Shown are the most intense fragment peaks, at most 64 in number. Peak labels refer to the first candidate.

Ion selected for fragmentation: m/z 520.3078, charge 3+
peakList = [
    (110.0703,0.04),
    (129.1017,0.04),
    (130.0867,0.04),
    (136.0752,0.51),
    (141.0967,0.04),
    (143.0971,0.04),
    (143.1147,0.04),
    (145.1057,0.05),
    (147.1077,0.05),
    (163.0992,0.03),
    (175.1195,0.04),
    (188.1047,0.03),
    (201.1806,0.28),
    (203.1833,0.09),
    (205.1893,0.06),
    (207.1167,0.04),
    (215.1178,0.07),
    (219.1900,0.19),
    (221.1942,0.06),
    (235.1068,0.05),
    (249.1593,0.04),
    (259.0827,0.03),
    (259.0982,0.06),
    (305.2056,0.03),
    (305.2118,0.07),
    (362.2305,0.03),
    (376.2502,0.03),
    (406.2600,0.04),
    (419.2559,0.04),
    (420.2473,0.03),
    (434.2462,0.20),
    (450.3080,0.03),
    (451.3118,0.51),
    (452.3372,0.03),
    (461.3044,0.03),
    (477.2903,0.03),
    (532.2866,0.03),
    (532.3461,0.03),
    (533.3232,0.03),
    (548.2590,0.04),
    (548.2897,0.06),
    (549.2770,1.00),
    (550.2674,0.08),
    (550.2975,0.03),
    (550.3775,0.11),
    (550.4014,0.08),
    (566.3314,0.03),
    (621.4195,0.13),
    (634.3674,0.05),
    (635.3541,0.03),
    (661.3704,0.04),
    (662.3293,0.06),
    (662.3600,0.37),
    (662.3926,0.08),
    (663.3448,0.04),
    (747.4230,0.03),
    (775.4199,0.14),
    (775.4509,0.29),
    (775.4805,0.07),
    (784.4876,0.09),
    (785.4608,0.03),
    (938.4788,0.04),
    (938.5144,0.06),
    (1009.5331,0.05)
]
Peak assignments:
* 451.31 = y1
* 550.38 = y2
* 621.42 = y3
* 784.49 = y4
* 434.25 = b1
* 549.28 = b2
* 662.36 = b3
* 775.45 = b4
* 938.51 = b5
* 1009.53 = b6
* 406.26 = a1
* 634.37 = a3
* 235.11 = int. YA
* 136.08 = immonium Y
* 305.21 = tag ion
First choice: [iTRAQ8plex]-EDILYAVK[iTRAQ8plex]
Assignment confidence: confident
Other contenders: none close
Mods: an iTRAQ 8-plex tag on the N-terminus and an iTRAQ 8-plex tag on K8
Theoretical neutral mass: 1557.9228 Da
Precursor mass error: -13.6 ppm
Protein: Sulfite reductase [ferredoxin], chloroplastic (Ahy_B03g067018, A0A445A5G2)
Location: 346-353

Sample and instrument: This sample is of Arachis hypogaea origin. Recorded for this sample: run type: fraction series; material: shell; extract: high-pH reversed-phase peptide fraction; itraq channels: mixed treatment conditions. Proteins were proteolysed with trypsin. The measurements were made on TripleTOF 5600.